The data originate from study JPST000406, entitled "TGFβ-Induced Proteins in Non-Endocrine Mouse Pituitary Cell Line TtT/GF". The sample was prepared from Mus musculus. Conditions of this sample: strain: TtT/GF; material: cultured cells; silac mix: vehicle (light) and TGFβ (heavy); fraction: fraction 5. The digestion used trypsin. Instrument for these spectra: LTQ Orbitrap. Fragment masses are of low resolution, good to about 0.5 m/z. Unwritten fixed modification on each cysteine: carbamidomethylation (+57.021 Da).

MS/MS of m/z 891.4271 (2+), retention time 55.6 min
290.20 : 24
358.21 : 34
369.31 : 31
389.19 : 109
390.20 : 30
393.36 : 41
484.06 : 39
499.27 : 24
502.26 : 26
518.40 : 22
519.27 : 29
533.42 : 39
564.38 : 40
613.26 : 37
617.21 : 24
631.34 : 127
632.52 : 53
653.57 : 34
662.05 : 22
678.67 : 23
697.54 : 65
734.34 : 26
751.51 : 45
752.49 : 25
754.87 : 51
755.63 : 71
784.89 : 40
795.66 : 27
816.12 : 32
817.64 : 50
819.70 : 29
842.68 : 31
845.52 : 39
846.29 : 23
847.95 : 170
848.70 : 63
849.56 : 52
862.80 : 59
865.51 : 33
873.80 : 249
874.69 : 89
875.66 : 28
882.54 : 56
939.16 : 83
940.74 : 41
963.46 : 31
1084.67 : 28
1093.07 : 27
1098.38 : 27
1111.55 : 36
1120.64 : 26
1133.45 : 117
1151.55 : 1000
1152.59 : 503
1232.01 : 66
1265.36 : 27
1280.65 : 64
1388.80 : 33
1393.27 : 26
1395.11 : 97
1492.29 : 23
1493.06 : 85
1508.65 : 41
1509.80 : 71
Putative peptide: CIDLEPDNATTYVHK(+6.02) (0.99)
Elemental formula: C70[13C]6H118N20O27S
Monoisotopic mass: 1780.8397 Da
Explained intensity: 49%
Bond coverage: 5 of 14
Residues the ladder does not order: C1-I2, D3-L4, P6-T10, T11-V13, H14-K15
Fragment annotation:
290.20 : 24 "y2"
358.21 : 34 "unassigned"
369.31 : 31 "unassigned"
389.19 : 109 "b3 or y3"
390.20 : 30 "unassigned"
393.36 : 41 "unassigned"
484.06 : 39 "unassigned"
499.27 : 24 "unassigned"
502.26 : 26 "b4"
518.40 : 22 "unassigned"
519.27 : 29 "unassigned"
533.42 : 39 "unassigned"
564.38 : 40 "unassigned"
613.26 : 37 "b5-H2O"
617.21 : 24 "unassigned"
631.34 : 127 "b5"
632.52 : 53 "b5 13C"
653.57 : 34 "y5"
662.05 : 22 "unassigned"
678.67 : 23 "unassigned"
697.54 : 65 "unassigned"
734.34 : 26 "unassigned"
751.51 : 45 "unassigned"
752.49 : 25 "unassigned"
754.87 : 51 "y13++"
755.63 : 71 "unassigned"
784.89 : 40 "unassigned"
795.66 : 27 "unassigned"
816.12 : 32 "unassigned"
817.64 : 50 "unassigned"
819.70 : 29 "unassigned"
842.68 : 31 "unassigned"
845.52 : 39 "unassigned"
846.29 : 23 "unassigned"
847.95 : 170 "unassigned"
848.70 : 63 "unassigned"
849.56 : 52 "unassigned"
862.80 : 59 "unassigned"
865.51 : 33 "unassigned"
873.80 : 249 "unassigned"
874.69 : 89 "unassigned"
875.66 : 28 "unassigned"
882.54 : 56 "precursor-H2O++"
939.16 : 83 "unassigned"
940.74 : 41 "unassigned"
963.46 : 31 "unassigned"
1084.67 : 28 "unassigned"
1093.07 : 27 "unassigned"
1098.38 : 27 "unassigned"
1111.55 : 36 "b10-H2O"
1120.64 : 26 "unassigned"
1133.45 : 117 "y10-H2O"
1151.55 : 1000 "y10"
1152.59 : 503 "y10 13C"
1232.01 : 66 "unassigned"
1265.36 : 27 "unassigned"
1280.65 : 64 "y11"
1388.80 : 33 "unassigned"
1393.27 : 26 "unassigned"
1395.11 : 97 "unassigned"
1492.29 : 23 "unassigned"
1493.06 : 85 "unassigned"
1508.65 : 41 "y13"
1509.80 : 71 "unassigned"